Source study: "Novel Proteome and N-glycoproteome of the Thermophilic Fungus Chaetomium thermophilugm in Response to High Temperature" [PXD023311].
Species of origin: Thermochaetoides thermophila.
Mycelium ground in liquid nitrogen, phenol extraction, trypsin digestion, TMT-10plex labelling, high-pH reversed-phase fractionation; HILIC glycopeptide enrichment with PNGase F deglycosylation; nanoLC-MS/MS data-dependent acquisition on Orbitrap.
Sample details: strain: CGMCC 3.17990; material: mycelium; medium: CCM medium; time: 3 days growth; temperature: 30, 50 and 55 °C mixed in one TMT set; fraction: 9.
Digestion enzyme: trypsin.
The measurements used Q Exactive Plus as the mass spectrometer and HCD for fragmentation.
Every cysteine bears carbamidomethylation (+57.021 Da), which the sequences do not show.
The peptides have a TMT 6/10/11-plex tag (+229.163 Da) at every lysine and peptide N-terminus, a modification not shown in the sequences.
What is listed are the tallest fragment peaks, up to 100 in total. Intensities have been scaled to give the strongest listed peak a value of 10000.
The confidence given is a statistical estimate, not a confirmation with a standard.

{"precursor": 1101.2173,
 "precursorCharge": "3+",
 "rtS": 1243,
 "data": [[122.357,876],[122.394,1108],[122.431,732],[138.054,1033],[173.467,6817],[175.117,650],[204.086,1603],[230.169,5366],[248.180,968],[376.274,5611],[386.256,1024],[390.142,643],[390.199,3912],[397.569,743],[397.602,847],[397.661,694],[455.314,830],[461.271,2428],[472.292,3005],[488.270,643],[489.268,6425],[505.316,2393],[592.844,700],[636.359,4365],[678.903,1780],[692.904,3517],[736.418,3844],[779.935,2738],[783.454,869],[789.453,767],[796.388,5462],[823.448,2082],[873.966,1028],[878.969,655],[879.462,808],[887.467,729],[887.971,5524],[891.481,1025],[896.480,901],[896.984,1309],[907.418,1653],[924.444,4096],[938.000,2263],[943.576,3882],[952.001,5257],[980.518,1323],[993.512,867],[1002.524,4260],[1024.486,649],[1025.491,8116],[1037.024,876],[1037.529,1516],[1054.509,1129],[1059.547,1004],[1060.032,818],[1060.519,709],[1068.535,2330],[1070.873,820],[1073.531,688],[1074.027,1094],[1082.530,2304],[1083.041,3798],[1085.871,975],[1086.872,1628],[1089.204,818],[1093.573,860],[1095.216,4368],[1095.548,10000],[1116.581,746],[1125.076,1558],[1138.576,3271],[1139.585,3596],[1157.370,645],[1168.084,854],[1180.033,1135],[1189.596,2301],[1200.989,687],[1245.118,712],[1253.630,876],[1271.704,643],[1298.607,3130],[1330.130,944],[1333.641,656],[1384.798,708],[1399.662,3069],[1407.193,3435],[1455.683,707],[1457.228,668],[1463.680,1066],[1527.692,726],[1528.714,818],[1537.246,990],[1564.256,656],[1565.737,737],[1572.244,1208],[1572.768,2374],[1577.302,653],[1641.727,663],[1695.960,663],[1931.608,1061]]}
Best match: CVPKPGSSLSSSEQTCLTQCMEK
Posterior probability: 0.99
Elemental formula: C128[13C]12H236N33[15N]3O46S4
Cleavages seen: 19 of 22
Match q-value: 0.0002
Source protein: Mitochondrial import inner membrane translocase subunit (CTHT_0023740, G0S516)
Residues: 38-60
Taxon: Chaetomium thermophilum
Precursor neutral mass: 3300.630 Da
Residues the ladder does not order: P3-K4, P5-S7
Interpreted peaks: whole tag 230.169, y1 376.274, internal-QTC 390.142, b1 390.199, internal-PK 455.314, a2 461.271, b4^2 472.292, b2 489.268, y2 505.316, b7^2 592.844, y3 636.359, b9^2 692.904, b10^2 736.418, b11^2 779.935, internal-PKPGSS 783.454, y4 796.388, b12^2 823.448, b13-H2O^2 878.969, b13-NH3^2 879.462, b13^2 887.971, y5-NH3 907.418, y5 924.444, b4 943.576, b14^2 952.001, b15-H2O^2 993.512, b15^2 1002.524, y6 1025.491, b16-H2O^2 1073.531, b16-NH3^2 1074.027, b16^2 1082.530, precursor-H2O^3 1095.216, precursor-NH3^3 1095.548, y7 1138.576, y7 M+1 1139.585, y19^2 1180.033, b18^2 1189.596, b19-NH3^2 1245.118, b19^2 1253.630, b8 1271.704, y8 1298.607, b20^2 1333.641, b9 1384.798, y9 1399.662, y21^2 1407.193, b22^2 1463.680